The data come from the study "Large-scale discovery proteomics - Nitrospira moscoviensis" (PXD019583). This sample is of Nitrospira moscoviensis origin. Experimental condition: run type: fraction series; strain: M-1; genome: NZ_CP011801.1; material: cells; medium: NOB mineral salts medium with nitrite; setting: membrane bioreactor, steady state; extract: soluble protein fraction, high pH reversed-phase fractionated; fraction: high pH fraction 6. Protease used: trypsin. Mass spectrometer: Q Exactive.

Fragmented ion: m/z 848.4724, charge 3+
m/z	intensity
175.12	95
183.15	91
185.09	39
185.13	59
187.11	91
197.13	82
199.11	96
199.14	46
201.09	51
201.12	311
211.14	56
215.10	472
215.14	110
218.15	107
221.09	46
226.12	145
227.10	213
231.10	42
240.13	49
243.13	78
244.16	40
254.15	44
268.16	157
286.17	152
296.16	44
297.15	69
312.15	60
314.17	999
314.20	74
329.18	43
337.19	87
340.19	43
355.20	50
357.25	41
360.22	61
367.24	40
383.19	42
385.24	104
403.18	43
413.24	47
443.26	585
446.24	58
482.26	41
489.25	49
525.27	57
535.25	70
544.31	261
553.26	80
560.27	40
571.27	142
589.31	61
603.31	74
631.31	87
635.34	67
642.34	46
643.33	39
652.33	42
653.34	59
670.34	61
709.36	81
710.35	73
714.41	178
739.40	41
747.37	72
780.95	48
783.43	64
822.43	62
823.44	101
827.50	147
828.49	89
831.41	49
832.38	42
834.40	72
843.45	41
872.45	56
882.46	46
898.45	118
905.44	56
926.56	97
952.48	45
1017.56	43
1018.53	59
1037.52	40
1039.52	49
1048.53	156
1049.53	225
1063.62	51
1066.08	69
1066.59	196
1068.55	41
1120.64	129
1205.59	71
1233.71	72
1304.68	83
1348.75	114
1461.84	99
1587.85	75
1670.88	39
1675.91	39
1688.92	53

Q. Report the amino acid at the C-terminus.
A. Residue: lysine (K).

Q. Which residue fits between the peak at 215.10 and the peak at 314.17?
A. Measured gap 99.07 versus residue mass 99.07: a match to valine (V).

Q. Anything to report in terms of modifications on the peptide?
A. None.

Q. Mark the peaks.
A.
218.15  y(2) +AK
443.26  y(4) +PQ
544.31  y(5) +T
714.41  y(7) +GI
827.50  y(8) +I
926.56  y(9) +V
1063.62  y(10) +H
1120.64  y(11) +G
1348.75  y(13) +DL
1461.84  y(14) +I
780.95  y(15)++ +V
1675.91  y(16) +D
1017.56  y(20)++
1066.08  y(21)++ +P
215.10  b(2) +VD
314.17  b(3) +V
413.24  b(4) +V
201.12  y(2)-NH3
329.18  y(3)-NH3
296.16  b(3)-H2O
187.11  a(2)
286.17  a(3)
385.24  a(4)
197.13  internal VP
199.11  internal TP
199.14  internal VV
215.14  internal IT
226.12  internal PQ
254.15  internal VPG
268.16  internal PGL
297.15  internal PQA
355.20  internal PGLS
367.24  internal VPGL
571.27  internal PGLSTD

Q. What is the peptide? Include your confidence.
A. VDVVPGLSTDVIDLGHVIGITPQAK (confident)

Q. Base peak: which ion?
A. m/z 314.17 is labelled b(3), which refers to the first 3 residues (VDV), charge 1+.